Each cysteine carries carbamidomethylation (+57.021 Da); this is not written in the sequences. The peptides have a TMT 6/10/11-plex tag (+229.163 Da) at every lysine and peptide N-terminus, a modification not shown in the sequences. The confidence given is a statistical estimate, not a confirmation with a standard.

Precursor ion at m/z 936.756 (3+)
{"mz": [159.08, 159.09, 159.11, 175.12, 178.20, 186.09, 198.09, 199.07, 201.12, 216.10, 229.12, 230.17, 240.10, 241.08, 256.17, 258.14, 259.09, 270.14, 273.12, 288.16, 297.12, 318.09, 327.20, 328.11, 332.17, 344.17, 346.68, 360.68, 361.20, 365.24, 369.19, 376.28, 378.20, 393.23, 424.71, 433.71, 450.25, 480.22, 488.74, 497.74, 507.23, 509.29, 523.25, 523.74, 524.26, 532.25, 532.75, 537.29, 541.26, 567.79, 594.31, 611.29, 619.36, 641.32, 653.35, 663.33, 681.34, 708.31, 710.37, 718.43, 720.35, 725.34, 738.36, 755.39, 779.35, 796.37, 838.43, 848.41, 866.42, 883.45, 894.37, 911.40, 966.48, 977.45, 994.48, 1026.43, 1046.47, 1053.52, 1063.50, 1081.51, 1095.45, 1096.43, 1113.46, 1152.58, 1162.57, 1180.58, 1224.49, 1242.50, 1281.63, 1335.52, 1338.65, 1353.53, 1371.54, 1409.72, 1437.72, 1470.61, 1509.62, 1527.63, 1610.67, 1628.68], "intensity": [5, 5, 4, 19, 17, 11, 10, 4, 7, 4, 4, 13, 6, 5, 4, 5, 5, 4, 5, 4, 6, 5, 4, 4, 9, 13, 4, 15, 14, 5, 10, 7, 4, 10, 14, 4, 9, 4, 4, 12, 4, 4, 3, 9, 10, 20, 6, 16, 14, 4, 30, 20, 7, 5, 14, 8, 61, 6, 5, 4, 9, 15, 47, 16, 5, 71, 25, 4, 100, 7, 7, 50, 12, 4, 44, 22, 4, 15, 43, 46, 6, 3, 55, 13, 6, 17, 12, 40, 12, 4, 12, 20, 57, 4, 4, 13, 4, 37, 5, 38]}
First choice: YGSGSGQQSVTGVEESDDANSYWR
Confidence: 99%
Mods: only the fixed ones
Monoisotopic mass: 2807.2473 Da
From protein: Stromal cell-derived factor 2-like protein 1 (Sdf2l1, Q9ESP1)
Location: 60-83
Peak assignments: internal TG = 159.08; W immonium = 159.09; y1 = 175.12; internal GQ = 186.09; internal QS-H2O = 198.09; internal VT = 201.12; internal QS = 216.10; internal VE = 229.12; intact tag = 230.17; internal EE-H2O = 241.08; internal VTG = 258.14; internal EE = 259.09; internal SVT-H2O = 270.14; internal SGQ = 273.12; internal SVT = 288.16; internal SDD = 318.09; y2-NH3 = 344.17; y2 = 361.20; a1 = 365.24; b1 = 393.23; b2 = 450.25; y3-NH3 = 507.23; a3 = 509.29; y3 = 524.26; b3 = 537.29; b4 = 594.31; y4 = 611.29; a5 = 653.35; b5-H2O = 663.33; b5 = 681.34; y5-NH3 = 708.31; a6 = 710.37; b6-H2O = 720.35; y5 = 725.34; b6 = 738.36; y6-NH3 = 779.35; y6 = 796.37; a7 = 838.43; b7-H2O = 848.41; b7 = 866.42; y7-NH3 = 894.37; y7 = 911.40; a8 = 966.48; b8-NH3 = 977.45; b8 = 994.48; y8 = 1026.43; a9 = 1053.52; b9-H2O = 1063.50; b9 = 1081.51; y9-H2O = 1095.45; y9-NH3 = 1096.43; y9 = 1113.46; a10 = 1152.58; b10-H2O = 1162.57; b10 = 1180.58; y10-H2O = 1224.49; y10 = 1242.50; b11 = 1281.63; b12 = 1338.65; y11-H2O = 1353.53; y11 = 1371.54; a13 = 1409.72; b13 = 1437.72; y12 = 1470.61; y13-H2O = 1509.62; y13 = 1527.63; y14-H2O = 1610.67; y14 = 1628.68

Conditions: In terms of species, the sample is from Mus musculus. Sample conditions: run type: fraction series; material: liver; genotype: Hlcs floxed; time: 24 h fasted; tmt mix: eGFP-injected control and iCre-injected Hlcs liver knockout; fraction: 24. Enzyme used for proteolysis: trypsin. The spectra come from Orbitrap Fusion Lumos, and fragmentation was by HCD.